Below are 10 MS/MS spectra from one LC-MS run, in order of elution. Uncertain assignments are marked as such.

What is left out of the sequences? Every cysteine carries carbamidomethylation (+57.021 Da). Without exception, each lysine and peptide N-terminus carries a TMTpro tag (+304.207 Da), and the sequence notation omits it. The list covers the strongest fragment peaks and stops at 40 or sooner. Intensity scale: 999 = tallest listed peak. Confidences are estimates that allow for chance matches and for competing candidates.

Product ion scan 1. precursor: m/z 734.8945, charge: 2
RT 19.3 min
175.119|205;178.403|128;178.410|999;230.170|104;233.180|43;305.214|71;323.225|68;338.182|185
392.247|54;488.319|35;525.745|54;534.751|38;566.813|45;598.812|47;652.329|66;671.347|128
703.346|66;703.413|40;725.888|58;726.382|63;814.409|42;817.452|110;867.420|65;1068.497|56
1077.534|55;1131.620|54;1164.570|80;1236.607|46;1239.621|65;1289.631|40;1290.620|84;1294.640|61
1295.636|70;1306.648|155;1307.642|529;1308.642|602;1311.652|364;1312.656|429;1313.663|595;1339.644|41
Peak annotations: 175.119 -> y1, 305.214 -> whole tag, 392.247 -> b1, 488.319 -> y4, 652.329 -> b3, 725.888 -> precursor-18^2, 726.382 -> precursor-17^2, 817.452 -> y7, 867.420 -> b5, 1068.497 -> b7, 1077.534 -> y9
Top candidate: SMESQNSLLR
Certainty: 70%
Competing matches: something unlisted, 30%

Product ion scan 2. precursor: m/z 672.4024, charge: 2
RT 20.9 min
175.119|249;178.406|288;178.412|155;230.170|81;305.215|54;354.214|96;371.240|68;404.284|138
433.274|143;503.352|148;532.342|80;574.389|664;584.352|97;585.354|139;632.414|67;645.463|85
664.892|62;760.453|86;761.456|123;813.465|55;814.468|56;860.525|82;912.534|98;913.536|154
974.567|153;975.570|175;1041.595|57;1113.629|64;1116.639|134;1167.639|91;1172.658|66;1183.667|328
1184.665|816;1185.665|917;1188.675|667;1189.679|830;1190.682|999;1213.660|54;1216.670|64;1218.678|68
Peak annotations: 175.119 -> y1, 305.215 -> whole tag, 354.214 -> y3-17, 371.240 -> y3, 433.274 -> b1, 532.342 -> b2, 584.352 -> y5, 760.453 -> b4
Top candidate: QVVEVNPVR
Certainty: 70%
Competing matches: something unlisted, 30%

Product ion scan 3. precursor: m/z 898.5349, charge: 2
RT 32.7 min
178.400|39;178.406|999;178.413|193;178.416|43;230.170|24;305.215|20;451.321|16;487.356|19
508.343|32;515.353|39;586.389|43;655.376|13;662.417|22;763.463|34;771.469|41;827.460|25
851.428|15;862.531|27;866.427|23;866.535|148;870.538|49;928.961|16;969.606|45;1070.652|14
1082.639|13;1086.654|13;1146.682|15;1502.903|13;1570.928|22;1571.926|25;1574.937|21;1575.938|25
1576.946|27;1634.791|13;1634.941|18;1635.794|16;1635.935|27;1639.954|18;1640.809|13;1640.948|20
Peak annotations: 305.215 -> whole tag, 451.321 -> y1, 487.356 -> a2, 508.343 -> y2, 515.353 -> b2, 586.389 -> b3, 655.376 -> y3, 662.417 -> y4-64, 763.463 -> y5-64, 771.469 -> b5, 827.460 -> y5, 862.531 -> y6-64, 866.535 -> precursor-64^2, 870.538 -> b6, 969.606 -> b7, 1070.652 -> b8, 1146.682 -> y9-64
Top candidate: PIAGQVVTAM[+15.9949]GK
Certainty: 90%
PTMs: oxidation on M10 | Formula: C67[13C]14H140N16[15N]4O22S | Share of listed intensity explained: 27% | Protein: Paxillin (PXN, P49023) | Species: Homo sapiens

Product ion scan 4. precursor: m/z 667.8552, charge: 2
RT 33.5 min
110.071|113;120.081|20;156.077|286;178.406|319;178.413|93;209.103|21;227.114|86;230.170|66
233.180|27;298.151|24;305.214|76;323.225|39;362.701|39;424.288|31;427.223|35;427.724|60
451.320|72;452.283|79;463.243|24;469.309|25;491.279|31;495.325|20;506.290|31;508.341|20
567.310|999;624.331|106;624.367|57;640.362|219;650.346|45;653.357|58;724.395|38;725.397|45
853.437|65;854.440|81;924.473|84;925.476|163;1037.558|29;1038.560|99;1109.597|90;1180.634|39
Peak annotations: 110.071 -> immonium H, 120.081 -> immonium F, 156.077 -> y1, 209.103 -> y2-18, 227.114 -> y2, 298.151 -> y3, 305.214 -> whole tag, 506.290 -> b2, 653.357 -> b3, 724.395 -> b4, 853.437 -> b5, 924.473 -> b6, 1037.558 -> b7
Top candidate: SNFAEALAAH
Certainty: 99%
PTMs: only the fixed ones | Formula: C53[13C]7H92N14[15N]2O18 | Share of listed intensity explained: 24% | Protein: Protein disulfide-isomerase (P4HB, P07237) | Species: Homo sapiens

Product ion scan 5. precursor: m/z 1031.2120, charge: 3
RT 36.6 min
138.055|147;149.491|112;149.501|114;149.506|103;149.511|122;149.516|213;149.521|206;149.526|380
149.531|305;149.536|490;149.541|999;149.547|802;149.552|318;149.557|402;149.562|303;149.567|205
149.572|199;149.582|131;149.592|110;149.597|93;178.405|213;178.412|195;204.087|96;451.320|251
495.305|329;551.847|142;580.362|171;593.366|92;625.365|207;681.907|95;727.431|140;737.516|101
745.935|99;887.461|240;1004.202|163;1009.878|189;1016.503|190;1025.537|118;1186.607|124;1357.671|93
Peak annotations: 451.320 -> y1, 495.305 -> b3^2, 551.847 -> b4^2, 580.362 -> y2, 625.365 -> b5^2, 681.907 -> b6^2, 727.431 -> y3, 737.516 -> b1, 745.935 -> b7^2, 887.461 -> y4, 1016.503 -> y5, 1186.607 -> y7, 1357.671 -> y9
Top candidate: KHDIM[+15.9949]IQENGNGLECFEK picked at isotope +1
Certainty: 98%
PTMs: oxidation on M5 | Formula: C115[13C]21H219N29[15N]6O41S2 | Share of listed intensity explained: 24% | Protein: Amidophosphoribosyltransferase (PPAT, Q06203) | Species: Homo sapiens

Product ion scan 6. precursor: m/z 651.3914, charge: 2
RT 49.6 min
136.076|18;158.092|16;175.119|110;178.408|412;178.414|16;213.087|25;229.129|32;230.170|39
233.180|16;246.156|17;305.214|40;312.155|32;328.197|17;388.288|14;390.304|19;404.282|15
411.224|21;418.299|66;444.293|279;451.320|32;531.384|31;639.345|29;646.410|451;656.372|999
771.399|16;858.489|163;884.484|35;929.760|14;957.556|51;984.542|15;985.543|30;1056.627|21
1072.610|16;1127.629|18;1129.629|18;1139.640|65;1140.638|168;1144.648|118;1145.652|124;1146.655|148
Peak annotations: 158.092 -> y1-17, 175.119 -> y1, 213.087 -> internal DP, 229.129 -> y2-17, 246.156 -> y2, 305.214 -> whole tag, 312.155 -> internal PDV, 328.197 -> y3-17, 390.304 -> a1, 411.224 -> internal PDVV, 418.299 -> b1, 444.293 -> y4, 531.384 -> b2, 639.345 -> y6-17, 646.410 -> b3, 656.372 -> y6, 771.399 -> y7, 858.489 -> b5, 884.484 -> y8, 957.556 -> b6, 1056.627 -> b7
Top candidate: LLDPDVVAR
Certainty: 99%
PTMs: only the fixed ones | Formula: C52[13C]7H101N13[15N]2O17 | Share of listed intensity explained: 66% | Protein: N(6)-adenosine-methyltransferase catalytic subunit METTL3 (METTL3, Q86U44) | Species: Homo sapiens

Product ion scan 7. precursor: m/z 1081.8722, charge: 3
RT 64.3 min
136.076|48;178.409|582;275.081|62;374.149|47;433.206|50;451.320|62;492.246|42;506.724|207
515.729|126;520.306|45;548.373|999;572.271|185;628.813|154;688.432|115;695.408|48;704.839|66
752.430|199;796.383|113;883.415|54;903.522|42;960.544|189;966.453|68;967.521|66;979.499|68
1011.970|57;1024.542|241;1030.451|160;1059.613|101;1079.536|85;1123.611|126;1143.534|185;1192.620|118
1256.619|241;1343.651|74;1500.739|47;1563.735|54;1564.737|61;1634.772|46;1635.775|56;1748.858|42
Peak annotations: 136.076 -> immonium Y, 275.081 -> internal NC, 374.149 -> internal NCV, 451.320 -> y1, 520.306 -> b2, 548.373 -> y2, 688.432 -> y4-64, 695.408 -> y3, 752.430 -> y4, 903.522 -> y6-64, 960.544 -> y7-64, 967.521 -> y6, 1024.542 -> y7, 1030.451 -> b6, 1059.613 -> y8-64, 1123.611 -> y8, 1143.534 -> b7, 1256.619 -> b8, 1343.651 -> b9, 1563.735 -> b11, 1564.737 -> b11 iso1, 1634.772 -> b12, 1635.775 -> b12 iso1
Top candidate: SQMESM[+31.9898]LISGYALNCVVGSQGM[+15.9949]PK
Certainty: 45%
Competing matches: SQM[+31.9898]ESMLISGYALNCVVGSQGM[+15.9949]PK, 40%
Protein: T-complex protein 1 subunit alpha (TCP1, P17987) | Species: Homo sapiens

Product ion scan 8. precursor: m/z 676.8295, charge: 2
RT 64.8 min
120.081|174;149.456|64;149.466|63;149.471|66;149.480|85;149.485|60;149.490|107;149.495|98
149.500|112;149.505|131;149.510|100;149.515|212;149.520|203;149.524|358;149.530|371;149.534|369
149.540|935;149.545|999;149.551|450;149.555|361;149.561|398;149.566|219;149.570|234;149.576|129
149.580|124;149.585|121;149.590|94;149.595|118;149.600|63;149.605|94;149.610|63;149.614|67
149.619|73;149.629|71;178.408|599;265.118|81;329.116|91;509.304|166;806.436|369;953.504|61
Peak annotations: 120.081 -> immonium F, 265.118 -> y2-64, 329.116 -> y2, 509.304 -> b2, 806.436 -> b5, 953.504 -> b6
Top candidate: GFPAEFAM[+15.9949]Y
Certainty: 55%
Competing matches: something unlisted, 45%

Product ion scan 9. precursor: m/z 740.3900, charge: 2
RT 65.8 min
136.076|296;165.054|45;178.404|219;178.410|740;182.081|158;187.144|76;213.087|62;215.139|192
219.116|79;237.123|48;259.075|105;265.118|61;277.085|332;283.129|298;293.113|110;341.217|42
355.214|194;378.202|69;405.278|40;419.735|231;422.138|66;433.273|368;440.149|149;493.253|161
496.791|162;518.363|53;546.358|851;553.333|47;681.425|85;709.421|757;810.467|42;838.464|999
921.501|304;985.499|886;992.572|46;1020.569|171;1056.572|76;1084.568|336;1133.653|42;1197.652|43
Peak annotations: 136.076 -> immonium Y, 182.081 -> y1, 187.144 -> internal LT-28, 215.139 -> internal LT, 259.075 -> internal EM[+15.9949]-18, 265.118 -> y2-18, 277.085 -> internal EM[+15.9949], 283.129 -> y2, 293.113 -> internal YE, 378.202 -> y3-18, 405.278 -> a1, 422.138 -> internal YEM[+15.9949]-18, 433.273 -> b1, 440.149 -> internal YEM[+15.9949], 518.363 -> a2, 546.358 -> b2, 681.425 -> a3, 709.421 -> b3, 810.467 -> a4, 838.464 -> b4, 921.501 -> b5-64, 985.499 -> b5, 1020.569 -> b6-64, 1056.572 -> a6, 1084.568 -> b6, 1133.653 -> b7-64, 1197.652 -> b7
Top candidate: QLYEM[+15.9949]VLTY
Certainty: 99%
PTMs: oxidation on M5 | Formula: C62[13C]7H107N11[15N]2O20S | Share of listed intensity explained: 77% | Protein: Tripeptidyl-peptidase 2 (TPP2, P29144) | Species: Homo sapiens

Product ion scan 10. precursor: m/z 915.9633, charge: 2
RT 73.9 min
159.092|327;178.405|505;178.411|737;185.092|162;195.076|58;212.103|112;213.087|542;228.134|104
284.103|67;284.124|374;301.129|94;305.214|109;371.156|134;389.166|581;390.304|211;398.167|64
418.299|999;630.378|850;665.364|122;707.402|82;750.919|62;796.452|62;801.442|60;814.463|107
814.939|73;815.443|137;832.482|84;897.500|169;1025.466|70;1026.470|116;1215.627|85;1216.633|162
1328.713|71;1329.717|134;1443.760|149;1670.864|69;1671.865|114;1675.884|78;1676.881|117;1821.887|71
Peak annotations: 159.092 -> immonium W, 185.092 -> internal PS, 212.103 -> internal NP, 213.087 -> internal PD, 228.134 -> internal NL, 284.124 -> internal PDA, 301.129 -> internal WN, 305.214 -> whole tag, 371.156 -> y4-18, 389.166 -> y4, 390.304 -> a1, 398.167 -> internal NPDA, 418.299 -> b1, 630.378 -> b3, 796.452 -> b5-18, 814.463 -> b5, 897.500 -> b6-18, 1215.627 -> b8, 1328.713 -> b9
Top candidate: IPDPSTWNLNPDAS
Certainty: 90%
PTMs: only the fixed ones | Formula: C75[13C]7H124N18[15N]2O27 | Share of listed intensity explained: 63% | Protein: Phosphoserine aminotransferase (PSAT1, Q9Y617) | Species: Homo sapiens

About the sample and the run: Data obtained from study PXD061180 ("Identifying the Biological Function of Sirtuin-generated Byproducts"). Organism(s): Homo sapiens. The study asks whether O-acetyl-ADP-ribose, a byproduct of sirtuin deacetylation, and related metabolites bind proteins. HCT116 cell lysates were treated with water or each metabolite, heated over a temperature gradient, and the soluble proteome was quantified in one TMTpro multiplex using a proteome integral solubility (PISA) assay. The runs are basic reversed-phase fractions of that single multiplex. Sample details: strain: HCT116; material: cell lysate; extract: soluble fraction after 48-58 °C heat gradient; multiplexed treatments: water control, O-acetyl-ADP-ribose, ADP-ribose, nicotinamide, NAD, AMP (1 mM each). Proteins were cut into peptides with trypsin. Mass spectrometer: Orbitrap Fusion Lumos. Fragmentation method: HCD.